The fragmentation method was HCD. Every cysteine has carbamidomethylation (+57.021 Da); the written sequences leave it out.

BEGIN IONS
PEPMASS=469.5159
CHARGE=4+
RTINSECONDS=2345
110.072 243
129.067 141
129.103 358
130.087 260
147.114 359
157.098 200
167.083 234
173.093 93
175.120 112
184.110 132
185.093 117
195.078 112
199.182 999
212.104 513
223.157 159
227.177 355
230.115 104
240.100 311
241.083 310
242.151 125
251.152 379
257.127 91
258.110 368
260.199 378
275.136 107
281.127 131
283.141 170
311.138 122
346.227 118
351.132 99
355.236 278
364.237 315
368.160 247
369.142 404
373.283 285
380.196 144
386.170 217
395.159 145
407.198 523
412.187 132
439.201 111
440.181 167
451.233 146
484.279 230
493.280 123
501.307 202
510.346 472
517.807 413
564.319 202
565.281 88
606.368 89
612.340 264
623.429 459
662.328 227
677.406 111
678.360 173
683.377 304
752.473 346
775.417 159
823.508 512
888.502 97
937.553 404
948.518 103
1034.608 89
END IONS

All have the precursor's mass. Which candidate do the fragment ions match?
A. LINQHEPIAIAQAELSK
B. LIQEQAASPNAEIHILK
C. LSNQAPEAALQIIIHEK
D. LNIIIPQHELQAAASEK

Final answer: B, LIQEQAASPNAEIHILK.

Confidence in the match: secure
What each peak is: 110.072: Imm-H; 129.103: y1-H2O; 130.087: y1-NH3; 147.114: y1; 157.098: internal SP-CO; 167.083: internal SP-H2O; 184.110: internal PN-CO; 185.093: internal SP; 199.182: a2; 212.104: internal PN; 223.157: internal IH-CO; 227.177: b2; 230.115: internal AAS; 240.100: internal QE-H2O; 242.151: internal IQ; 251.152: internal IH; 258.110: internal QE; 260.199: y2; 283.141: internal PNA; 355.236: b3; 364.237: internal IHI; 368.160: internal QEQ-H2O; 373.283: y3; 380.196: internal EIH; 386.170: internal QEQ; 412.187: internal PNAE; 451.233: internal AEIH; 484.279: b4; 493.280: internal EIHI; 510.346: y4; 517.807: y9++; 612.340: b5; 623.429: y5; 662.328: internal PNAEIH; 683.377: b6; 752.473: y6; 823.508: y7; 937.553: y8; 1034.608: y9